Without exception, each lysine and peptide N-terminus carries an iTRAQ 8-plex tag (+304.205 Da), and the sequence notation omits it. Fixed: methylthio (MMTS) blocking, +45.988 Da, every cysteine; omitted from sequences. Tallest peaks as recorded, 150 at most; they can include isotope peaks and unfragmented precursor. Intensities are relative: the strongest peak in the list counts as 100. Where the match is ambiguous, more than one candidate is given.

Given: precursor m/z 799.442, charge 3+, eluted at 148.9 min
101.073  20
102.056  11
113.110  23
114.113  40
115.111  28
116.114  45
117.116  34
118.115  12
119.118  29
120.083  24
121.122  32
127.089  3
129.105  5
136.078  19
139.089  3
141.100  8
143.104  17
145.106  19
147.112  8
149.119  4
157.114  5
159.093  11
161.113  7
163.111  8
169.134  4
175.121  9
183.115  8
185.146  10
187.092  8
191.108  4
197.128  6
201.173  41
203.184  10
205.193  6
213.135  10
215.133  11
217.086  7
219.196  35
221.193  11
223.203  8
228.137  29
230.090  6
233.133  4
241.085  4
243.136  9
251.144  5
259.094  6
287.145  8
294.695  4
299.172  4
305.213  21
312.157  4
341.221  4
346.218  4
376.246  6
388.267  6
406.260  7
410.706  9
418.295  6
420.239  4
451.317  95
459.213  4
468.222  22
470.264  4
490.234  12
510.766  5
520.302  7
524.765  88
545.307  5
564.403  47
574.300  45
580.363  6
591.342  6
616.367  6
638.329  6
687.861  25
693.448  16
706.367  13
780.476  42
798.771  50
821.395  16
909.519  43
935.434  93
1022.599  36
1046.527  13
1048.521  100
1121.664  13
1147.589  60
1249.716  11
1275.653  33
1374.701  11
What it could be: unassigned

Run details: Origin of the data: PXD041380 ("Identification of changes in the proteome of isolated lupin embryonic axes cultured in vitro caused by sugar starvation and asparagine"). The study covers Lupinus albus and Lupinus mutabilis. Axes ground in liquid nitrogen, Tris buffer extraction, TCA/acetone precipitation, FASP digestion, iTRAQ 8plex labelling, pooled, high-pH reversed-phase fractionation (25 fractions), LC-MS/MS on Q Exactive. Recorded for this sample: material: embryonic axes; time: 96 h in vitro culture; medium: Heller medium. The digest was prepared with trypsin. Mass spectrometer used: Q Exactive.